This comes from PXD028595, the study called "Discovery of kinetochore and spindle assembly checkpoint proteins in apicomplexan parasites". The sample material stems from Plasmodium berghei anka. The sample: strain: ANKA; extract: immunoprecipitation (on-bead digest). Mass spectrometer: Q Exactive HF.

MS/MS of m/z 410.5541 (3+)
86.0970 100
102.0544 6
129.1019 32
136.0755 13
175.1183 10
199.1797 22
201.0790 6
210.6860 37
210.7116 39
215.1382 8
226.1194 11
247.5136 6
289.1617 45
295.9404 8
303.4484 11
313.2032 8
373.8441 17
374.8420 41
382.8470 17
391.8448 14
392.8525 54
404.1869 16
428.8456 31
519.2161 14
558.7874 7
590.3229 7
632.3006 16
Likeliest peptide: ILENKIDN[+0.9840]NR
Estimated confidence: probable, 95%
Could also be: none in contention
Modified residues: deamidation on N8; Monoisotopic mass: 1228.6412 Da; Error: -0.6 ppm; Share of listed intensity explained: 40%; Backbone bonds with an ion: 6 of 9; Observed mass: 1228.640 Da
Assignments: 86.0970 immonium L/I; 102.0544 immonium E; 175.1183 y1; 199.1797 a2; 289.1617 y2; 404.1869 y3; 519.2161 y4; 558.7874 y9(2+); 632.3006 y5